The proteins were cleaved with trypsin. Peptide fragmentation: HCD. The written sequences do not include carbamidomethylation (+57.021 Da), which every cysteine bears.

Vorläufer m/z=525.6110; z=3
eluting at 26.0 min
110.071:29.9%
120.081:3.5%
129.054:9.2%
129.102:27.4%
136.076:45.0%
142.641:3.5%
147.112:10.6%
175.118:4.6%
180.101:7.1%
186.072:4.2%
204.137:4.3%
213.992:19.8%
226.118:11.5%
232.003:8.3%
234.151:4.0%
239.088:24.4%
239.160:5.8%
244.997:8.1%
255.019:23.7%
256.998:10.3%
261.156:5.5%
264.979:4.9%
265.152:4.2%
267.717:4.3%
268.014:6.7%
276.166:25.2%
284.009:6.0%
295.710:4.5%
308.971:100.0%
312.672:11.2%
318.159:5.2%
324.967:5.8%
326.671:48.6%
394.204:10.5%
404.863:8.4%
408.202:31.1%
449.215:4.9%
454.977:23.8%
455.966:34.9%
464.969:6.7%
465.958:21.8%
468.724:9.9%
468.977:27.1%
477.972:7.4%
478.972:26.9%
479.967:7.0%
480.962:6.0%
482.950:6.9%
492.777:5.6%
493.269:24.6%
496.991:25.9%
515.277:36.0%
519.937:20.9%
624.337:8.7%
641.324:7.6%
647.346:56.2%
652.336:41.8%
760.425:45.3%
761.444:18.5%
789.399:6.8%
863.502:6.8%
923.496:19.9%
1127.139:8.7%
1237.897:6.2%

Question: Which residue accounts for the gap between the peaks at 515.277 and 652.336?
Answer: The step is 137.059; histidine (H) has residue mass 137.059 and matches it.

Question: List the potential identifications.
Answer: {"RLMNHYINKETR": "almost certain"}

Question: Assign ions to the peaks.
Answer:
  647.346 y(5)
  326.671 b(5)^2
  760.425 y(6)
  136.076 imm(Y)
  652.336 b(5)
  515.277 b(4)
  408.202 b(6)^2
  110.071 imm(H)
  276.166 y(2)
  519.937 precursor-NH3^3
  923.496 y(7)
  624.337 a(5)
  641.324 b(10)-H2O^2
  318.159 b(5)-NH3^2
  175.118 y(1)

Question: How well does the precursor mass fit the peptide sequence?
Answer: The calculated value is m/z 525.6122, and the resulting error is -2.3 ppm.

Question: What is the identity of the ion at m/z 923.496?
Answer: The m/z 923.496 peak is y(7), meaning the last 7 residues (YINKETR), charge 1+.

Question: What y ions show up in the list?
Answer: y1, y2, y5, y6 and y7.